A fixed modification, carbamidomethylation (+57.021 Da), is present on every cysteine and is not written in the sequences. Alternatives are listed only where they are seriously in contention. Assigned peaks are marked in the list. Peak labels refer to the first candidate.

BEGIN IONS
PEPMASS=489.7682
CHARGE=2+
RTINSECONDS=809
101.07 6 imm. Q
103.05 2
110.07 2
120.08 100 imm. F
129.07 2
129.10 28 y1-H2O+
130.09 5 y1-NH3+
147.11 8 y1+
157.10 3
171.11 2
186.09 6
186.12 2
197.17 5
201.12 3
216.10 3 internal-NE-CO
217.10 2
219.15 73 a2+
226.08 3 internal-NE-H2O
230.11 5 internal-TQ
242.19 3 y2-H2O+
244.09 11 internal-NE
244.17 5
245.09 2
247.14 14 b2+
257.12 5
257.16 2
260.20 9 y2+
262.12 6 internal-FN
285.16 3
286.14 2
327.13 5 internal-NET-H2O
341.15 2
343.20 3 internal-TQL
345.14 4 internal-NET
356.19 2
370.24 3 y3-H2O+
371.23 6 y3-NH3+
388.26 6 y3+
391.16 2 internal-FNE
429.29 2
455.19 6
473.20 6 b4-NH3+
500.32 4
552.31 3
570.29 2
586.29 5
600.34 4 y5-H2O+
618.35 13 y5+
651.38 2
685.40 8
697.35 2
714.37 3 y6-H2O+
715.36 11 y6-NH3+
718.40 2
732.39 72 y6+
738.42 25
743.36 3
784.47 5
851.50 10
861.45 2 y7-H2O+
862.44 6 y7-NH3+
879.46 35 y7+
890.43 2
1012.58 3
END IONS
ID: VFNETQLK - 0.99
Chemical formula: C44H71N11O14
Theoretical neutral mass: 977.5182 Da
Precursor mass error: +3.7 ppm
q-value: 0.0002
From protein: PhIL1 interacting protein PIP2 (PF3D7_1431100, Q8ILF4)
Organism: Plasmodium falciparum
Measured neutral mass: 977.522 Da
Residues the ladder does not order: E4-T5

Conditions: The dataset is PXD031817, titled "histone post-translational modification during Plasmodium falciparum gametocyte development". This sample is of Plasmodium falciparum 3D7 origin. Conditions of this sample: strain: 3D7; material: gametocytes; extract: acid-extracted histones, in-gel digest. Digestion enzyme: trypsin. Data acquired on Q Exactive Plus.